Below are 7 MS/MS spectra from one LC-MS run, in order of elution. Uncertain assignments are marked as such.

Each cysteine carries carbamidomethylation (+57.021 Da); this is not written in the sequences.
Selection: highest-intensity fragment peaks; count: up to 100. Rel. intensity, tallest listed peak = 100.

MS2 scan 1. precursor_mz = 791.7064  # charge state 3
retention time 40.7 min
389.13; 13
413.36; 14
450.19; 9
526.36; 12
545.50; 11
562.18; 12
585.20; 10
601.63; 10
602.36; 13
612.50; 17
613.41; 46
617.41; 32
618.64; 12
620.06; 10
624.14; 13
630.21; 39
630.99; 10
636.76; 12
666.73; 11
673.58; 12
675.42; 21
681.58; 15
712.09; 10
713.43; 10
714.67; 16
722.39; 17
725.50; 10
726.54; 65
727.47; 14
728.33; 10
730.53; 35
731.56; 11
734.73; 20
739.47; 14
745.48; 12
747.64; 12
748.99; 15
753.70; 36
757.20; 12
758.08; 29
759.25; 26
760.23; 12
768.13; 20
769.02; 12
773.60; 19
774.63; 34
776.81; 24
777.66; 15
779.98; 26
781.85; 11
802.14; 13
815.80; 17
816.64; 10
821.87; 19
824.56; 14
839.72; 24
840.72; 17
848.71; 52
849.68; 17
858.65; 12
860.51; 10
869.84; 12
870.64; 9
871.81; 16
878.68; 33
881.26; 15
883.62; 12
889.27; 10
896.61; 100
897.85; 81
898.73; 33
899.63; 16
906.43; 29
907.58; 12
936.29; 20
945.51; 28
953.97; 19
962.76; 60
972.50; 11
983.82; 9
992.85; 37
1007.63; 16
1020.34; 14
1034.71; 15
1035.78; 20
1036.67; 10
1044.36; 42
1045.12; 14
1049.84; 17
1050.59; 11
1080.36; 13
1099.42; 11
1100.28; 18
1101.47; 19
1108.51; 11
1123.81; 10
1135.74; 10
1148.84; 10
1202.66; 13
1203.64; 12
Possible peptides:
- N[Deamidated]GNYEVSHEGNFQGLLSLHEK [low, 60%]
- NGN[Deamidated]YEVSHEGNFQGLLSLHEK [very low, 25%]
The doubt is over which residue is modified.
Peak identities (top candidate): 413.36: y3, 526.36: y4, 613.41: y5, 726.54: y6, 896.61: y8, 848.71: y15 2+, 962.76: y17 2+, 1044.36: y18 2+, 753.70: y20 3+, 450.19: b4, 1202.66: b11, 675.42: b12 2+, 739.47: b13 2+, 768.13: b14 2+, 824.56: b15 2+, 881.26: b16 2+, 1049.84: b19 2+, 730.53: b13-H2O 2+, 839.72: y7 or y15-H2O 2+, 727.47: y6 13C, 1203.64: b11 13C

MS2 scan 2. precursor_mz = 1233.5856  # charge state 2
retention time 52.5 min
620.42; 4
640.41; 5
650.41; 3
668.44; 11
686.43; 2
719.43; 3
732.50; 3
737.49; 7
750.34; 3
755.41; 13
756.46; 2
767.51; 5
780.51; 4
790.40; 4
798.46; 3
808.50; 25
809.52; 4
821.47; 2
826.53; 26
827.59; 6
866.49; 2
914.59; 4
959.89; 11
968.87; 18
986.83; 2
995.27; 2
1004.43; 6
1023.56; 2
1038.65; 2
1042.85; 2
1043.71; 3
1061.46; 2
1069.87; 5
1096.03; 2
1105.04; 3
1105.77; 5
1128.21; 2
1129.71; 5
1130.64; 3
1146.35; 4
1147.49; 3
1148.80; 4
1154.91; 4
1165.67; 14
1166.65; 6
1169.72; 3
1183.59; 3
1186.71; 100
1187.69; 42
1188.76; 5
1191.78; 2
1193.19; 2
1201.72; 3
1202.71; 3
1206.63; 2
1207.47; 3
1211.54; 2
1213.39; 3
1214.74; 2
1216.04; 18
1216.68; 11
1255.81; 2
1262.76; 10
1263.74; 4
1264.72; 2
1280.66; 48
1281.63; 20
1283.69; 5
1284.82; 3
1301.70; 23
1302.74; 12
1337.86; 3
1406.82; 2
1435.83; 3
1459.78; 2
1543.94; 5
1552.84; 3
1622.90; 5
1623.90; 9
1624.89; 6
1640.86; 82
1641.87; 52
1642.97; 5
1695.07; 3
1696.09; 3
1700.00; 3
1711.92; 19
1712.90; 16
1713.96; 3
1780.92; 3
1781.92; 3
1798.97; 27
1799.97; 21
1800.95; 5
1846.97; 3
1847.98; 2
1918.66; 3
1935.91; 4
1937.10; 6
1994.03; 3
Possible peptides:
- GTVAMAHSAPNQN[Deamidated]GSQFFFNLAR [high, 99%]
Monoisotopic mass: 2465.1546 Da; Stretches of unproven order: G1-A6, N11-Q12, S15-Q16, N20-R23
Peak identities: 620.42: y5, 767.51: y6, 914.59: y7, 1129.71: y9, 1186.71: y10, 1301.70: y11, 1543.94: y13, 1640.86: y14, 1711.92: y15, 1798.97: y16, 1935.91: y17, 968.87: y17 2+, 668.44: b7, 755.41: b8, 826.53: b9, 1165.67: b12, 1280.66: b13, 1552.84: b16, 1846.97: b18, 1994.03: b19, 1169.72: y10-NH3, 1283.69: y11-H2O, 1622.90: y14-H2O, 1623.90: y14-NH3, 1780.92: y16-H2O, 650.41: b7-H2O, 737.49: b8-H2O, 808.50: b9-H2O, 1262.76: b13-H2O, 640.41: a7, 798.46: a9, 756.46: b8 13C, 809.52: b9-H2O 13C, 827.59: b9 13C, 1130.64: y9 13C, 1166.65: b12 13C, 1187.69: y10 13C, 1281.63: b13 13C, 1284.82: y11-H2O 13C, 1302.74: y11 13C, 1624.89: y14-NH3 13C, 1641.87: y14 13C, 1712.90: y15 13C, 1799.97: y16 13C, 1847.98: b18 13C

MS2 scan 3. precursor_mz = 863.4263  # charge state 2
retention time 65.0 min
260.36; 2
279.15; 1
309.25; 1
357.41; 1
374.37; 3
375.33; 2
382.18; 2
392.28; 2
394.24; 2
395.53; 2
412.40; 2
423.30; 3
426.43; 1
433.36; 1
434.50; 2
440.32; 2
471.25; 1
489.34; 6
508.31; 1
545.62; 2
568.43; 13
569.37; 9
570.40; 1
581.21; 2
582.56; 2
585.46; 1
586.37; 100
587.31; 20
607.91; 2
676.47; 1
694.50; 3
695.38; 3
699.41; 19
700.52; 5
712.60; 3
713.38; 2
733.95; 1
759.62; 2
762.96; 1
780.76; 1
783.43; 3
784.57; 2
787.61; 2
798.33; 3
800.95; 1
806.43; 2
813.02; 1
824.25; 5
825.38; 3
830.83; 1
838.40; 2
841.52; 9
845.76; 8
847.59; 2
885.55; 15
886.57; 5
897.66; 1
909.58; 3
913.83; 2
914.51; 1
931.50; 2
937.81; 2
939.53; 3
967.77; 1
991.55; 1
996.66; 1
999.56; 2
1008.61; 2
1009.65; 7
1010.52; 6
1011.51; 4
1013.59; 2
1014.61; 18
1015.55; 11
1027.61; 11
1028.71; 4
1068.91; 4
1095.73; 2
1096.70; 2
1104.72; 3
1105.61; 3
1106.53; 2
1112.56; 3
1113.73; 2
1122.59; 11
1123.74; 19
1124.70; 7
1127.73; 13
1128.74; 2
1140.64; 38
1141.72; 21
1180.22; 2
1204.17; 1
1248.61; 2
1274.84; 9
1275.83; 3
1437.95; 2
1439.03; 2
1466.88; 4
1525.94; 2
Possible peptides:
- NSSYFIEWIPNN[Deamidated]IK [medium, 70%]
- NSSYFIEWIPN[Deamidated]NIK [very low, 25%]
The doubt is over which residue is modified.
Peak identities (top candidate): 489.34: y4, 586.37: y5, 699.41: y6, 885.55: y7, 1014.61: y8, 1127.73: y9, 1274.84: y10, 841.52: b7, 1027.61: b8, 1140.64: b9, 1466.88: b12, 568.43: y5-H2O, 694.50: b6-H2O, 695.38: b6-NH3, 1009.65: b8-H2O, 1122.59: b9-H2O, 1123.74: b9-NH3, 999.56: a8, 1112.56: a9, 587.31: y5 13C, 700.52: y6 13C, 886.57: y7 13C, 1015.55: y8 13C, 1028.71: b8 13C, 1124.70: b9-NH3 13C, 1128.74: y9 13C, 1141.72: b9 13C, 1275.83: y10 13C

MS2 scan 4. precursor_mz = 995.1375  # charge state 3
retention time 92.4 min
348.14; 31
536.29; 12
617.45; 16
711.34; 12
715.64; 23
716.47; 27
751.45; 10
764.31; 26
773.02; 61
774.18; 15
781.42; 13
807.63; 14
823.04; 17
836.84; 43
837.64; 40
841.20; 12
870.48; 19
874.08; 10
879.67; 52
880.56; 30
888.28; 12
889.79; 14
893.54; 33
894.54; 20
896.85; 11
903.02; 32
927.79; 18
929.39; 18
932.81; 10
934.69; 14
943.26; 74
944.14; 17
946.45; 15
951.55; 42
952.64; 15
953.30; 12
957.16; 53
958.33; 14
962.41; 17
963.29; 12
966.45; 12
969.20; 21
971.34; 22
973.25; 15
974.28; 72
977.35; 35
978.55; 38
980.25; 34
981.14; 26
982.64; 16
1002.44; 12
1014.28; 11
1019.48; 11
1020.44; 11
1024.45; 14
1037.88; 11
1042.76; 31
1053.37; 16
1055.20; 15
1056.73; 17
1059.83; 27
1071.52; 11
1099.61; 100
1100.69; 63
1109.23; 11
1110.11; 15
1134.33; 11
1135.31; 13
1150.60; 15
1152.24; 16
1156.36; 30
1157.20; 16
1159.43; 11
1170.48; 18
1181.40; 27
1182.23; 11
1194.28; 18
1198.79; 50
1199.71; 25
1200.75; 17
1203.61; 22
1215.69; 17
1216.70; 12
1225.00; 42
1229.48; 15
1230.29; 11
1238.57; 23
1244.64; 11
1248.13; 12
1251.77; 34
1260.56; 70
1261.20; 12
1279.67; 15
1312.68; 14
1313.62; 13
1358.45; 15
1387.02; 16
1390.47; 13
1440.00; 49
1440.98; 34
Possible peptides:
- DYSVASGSVDTPVLDQLVGYYVNIQSR plus a calcium ion in place of two protons (+37.947 Da), site not determined [fairly high, 90%]
Peak identities: 617.45: y5, 716.47: y6, 879.67: y7, 1042.76: y8, 1099.61: y9, 1198.79: y10, 1440.00: y12, 932.81: y16 2+, 1059.83: y18 2+, 1109.23: y19 2+, 1181.40: y21 2+, 1225.00: y22 2+, 1260.56: y23 2+, 536.29: b5, 1019.48: b10, 715.64: b14 2+, 773.02: b15 2+, 836.84: b16 2+, 893.54: b17 2+, 943.26: b18 2+, 1053.37: b20 2+, 880.56: y7 13C, 1100.69: y9 13C, 1199.71: y10 13C, 1440.98: y12 13C

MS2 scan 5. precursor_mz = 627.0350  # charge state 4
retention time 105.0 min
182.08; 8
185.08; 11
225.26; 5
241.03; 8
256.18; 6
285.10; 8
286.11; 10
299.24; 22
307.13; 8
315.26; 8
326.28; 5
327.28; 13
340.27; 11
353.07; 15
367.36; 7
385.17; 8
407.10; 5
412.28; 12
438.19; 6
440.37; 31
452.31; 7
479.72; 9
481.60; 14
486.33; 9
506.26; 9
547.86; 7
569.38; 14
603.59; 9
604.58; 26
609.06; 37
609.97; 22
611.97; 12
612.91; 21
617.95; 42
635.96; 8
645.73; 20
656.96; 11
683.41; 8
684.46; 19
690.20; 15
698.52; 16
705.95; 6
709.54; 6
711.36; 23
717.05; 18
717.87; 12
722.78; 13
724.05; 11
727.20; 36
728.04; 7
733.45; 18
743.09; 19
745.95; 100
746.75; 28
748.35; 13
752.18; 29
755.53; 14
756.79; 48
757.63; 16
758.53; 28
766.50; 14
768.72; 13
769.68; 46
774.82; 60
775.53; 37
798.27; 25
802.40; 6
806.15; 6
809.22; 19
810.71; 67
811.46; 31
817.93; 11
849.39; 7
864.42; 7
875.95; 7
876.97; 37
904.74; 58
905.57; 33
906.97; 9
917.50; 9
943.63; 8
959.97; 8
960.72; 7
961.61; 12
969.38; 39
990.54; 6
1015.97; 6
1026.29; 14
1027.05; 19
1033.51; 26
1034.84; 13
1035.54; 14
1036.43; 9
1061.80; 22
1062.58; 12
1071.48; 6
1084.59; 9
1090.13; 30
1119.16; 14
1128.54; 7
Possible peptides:
- LAAALEEGMEELMVHTM[Oxidation]TAVSAY plus a sodium ion in place of a proton (+21.982 Da), site not determined [low, 55%]
- LAAALEEGMEELM[Oxidation]VHTMTAVSAY + a sodium ion in place of a proton (+21.982 Da) (site open) [very low, 20%]
- LAAALEEGM[Oxidation]EELMVHTMTAVSAY with a sodium ion in place of a proton (+21.982 Da) (unlocalised) [very low, 15%]
The doubt is over which residue is modified.
Peak identities (top candidate): 182.08: y1, 340.27: y3, 758.53: y7, 745.95: y13 2+, 810.71: y14 2+, 875.95: y15 2+, 904.74: y16 2+, 969.38: y17 2+, 1033.51: y18 2+, 1090.13: y19 2+, 185.08: b2, 256.18: b3, 327.28: b4, 440.37: b5, 569.38: b6, 698.52: b7, 705.95: b13 2+, 755.53: b14 2+ or b8

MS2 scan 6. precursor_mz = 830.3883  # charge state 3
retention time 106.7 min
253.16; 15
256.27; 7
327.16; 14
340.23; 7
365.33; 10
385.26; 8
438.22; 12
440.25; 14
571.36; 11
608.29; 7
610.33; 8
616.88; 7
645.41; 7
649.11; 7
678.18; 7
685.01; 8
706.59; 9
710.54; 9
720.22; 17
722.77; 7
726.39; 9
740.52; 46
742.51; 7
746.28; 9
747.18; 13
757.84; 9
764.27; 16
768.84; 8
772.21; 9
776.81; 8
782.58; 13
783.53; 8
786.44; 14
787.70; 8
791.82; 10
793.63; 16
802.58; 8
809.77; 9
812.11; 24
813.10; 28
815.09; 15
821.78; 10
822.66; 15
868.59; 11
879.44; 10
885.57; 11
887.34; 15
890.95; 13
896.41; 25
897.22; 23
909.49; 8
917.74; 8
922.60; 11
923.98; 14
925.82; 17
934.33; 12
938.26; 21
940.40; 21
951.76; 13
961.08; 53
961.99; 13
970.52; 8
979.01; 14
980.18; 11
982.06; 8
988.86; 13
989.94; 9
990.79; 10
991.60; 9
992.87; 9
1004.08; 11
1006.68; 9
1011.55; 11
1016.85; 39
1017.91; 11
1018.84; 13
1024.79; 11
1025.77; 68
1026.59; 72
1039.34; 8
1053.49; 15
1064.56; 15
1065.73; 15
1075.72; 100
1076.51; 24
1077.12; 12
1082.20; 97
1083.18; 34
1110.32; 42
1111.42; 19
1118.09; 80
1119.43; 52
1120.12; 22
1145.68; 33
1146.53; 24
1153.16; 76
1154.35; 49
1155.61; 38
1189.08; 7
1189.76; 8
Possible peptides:
- LAAALEEGMEELMVHTMTAVSAY, carrying a sodium ion in place of a proton (+21.982 Da) at an undetermined site [fairly high, 90%]
Peak identities: 253.16: y2, 340.23: y3, 742.51: y7, 885.57: y16 2+, 961.08: y17 2+, 1082.20: y19 2+, 1153.16: y21 2+, 256.27: b3, 327.16: b4, 440.25: b5, 720.22: b7, 990.79: b18 2+, 1075.72: b20 2+, 1119.43: b21 2+, 1145.68: b22-H2O 2+, 1025.77: y18 2+ or b19 2+

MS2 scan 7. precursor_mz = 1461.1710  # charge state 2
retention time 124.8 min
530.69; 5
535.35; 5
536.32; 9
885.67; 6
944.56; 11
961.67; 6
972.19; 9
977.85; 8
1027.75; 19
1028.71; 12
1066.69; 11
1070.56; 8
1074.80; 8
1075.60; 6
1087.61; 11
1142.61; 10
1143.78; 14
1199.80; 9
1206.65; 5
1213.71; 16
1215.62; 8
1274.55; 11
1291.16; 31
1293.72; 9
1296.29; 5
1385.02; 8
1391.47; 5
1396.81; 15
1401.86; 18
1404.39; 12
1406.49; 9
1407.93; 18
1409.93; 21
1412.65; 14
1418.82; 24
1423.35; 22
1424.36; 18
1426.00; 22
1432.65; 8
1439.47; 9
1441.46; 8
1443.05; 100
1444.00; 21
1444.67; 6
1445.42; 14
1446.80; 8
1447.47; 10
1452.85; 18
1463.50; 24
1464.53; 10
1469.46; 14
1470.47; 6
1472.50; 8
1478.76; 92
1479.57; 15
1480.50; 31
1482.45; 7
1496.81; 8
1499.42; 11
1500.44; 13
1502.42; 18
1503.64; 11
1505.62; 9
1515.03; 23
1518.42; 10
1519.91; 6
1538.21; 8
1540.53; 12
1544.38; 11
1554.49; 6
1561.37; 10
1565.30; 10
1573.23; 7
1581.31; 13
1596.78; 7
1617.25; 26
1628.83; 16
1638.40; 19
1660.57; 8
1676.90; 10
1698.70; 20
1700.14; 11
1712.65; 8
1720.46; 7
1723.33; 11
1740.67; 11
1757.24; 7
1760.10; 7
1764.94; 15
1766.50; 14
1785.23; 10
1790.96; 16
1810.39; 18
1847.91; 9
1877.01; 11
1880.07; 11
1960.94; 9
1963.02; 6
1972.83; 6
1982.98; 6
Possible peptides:
- VLQWCCLNMSNLQMDGELYVDFGK via the M+1 peak [low, 50%]
- VLQ[Deamidated]WCCLNMSNLQMDGELYVDFGK [very low, 10%]
- VLQWCCLN[Deamidated]MSNLQMDGELYVDFGK [very low, 5%]
A deamidated peptide is hard to tell from a heavier isotope of the unmodified one.
Peak identities (top candidate): 1027.75: y9, 1142.61: y10, 1401.86: y12, 1515.03: y13, 1628.83: y14, 1960.94: y17, 1074.80: b8, 1519.91: b12, 1496.81: y13-H2O, 1877.01: b15-NH3, 1028.71: y9 13C

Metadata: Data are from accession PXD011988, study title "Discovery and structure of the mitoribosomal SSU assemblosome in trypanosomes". Source species: Trypanosoma brucei brucei TREU927. Sample details: strain: TREU927; material: affinity-purified mitoribosomal small subunit assembly intermediate. The digesting enzyme was trypsin. Instrument for these spectra: LTQ Orbitrap Elite. Fragments were measured at unit resolution, so match them within 0.5 m/z.